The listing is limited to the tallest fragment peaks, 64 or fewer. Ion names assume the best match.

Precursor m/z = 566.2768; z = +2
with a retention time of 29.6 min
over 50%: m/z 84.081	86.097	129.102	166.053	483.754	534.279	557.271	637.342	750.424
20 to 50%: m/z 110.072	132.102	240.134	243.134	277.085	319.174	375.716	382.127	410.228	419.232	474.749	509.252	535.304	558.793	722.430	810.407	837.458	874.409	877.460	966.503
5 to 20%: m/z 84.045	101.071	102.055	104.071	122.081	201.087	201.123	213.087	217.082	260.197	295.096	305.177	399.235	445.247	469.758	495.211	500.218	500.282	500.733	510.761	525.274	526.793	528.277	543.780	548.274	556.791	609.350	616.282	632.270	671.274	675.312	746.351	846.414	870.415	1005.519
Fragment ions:
166.053: y1 +M(+15.99)
295.096: y2 +E
382.127: y3 +S
495.211: y4 +L
632.270: y5 +H
399.235: b3 +REL
500.282: b4 +T
637.342: b5 +H
319.174: b5²⁺
750.424: b6 +L
375.716: b6²⁺
837.458: b7 +S
419.232: b7²⁺
966.503: b8 +E
483.754: b8²⁺
277.085: y2-H2O
410.228: b7-H2O²⁺
474.749: b8-H2O²⁺
609.350: a5
722.430: a6
534.279: prec-CH4SO²⁺
557.271: prec-H2O²⁺
201.123: LS internal
217.082: SE internal
243.134: EL internal
84.045: imm E-H2O
86.097: imm L/I
102.055: imm E
110.072: imm H
Best candidate: RELTHLSEM(+15.99), confident
Theoretical neutral mass: 1130.5390 Da
Explained intensity: 60%
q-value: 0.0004
Observed mass: 1130.539 Da
Stretches of unproven order: R1-L3

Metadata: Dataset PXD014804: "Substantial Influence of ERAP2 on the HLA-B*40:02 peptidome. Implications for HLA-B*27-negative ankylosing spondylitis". Origin (species): Homo sapiens. Recorded for this sample: strain: HMy2.C1R transfected with HLA-B*40:02; material: B lymphoblastoid cells; extract: HLA class I-bound peptides (W6/32 immunoaffinity, acid elution). The experiment did not involve protease digestion of the sample. Acquisition details: instrument Q Exactive, fragmentation HCD.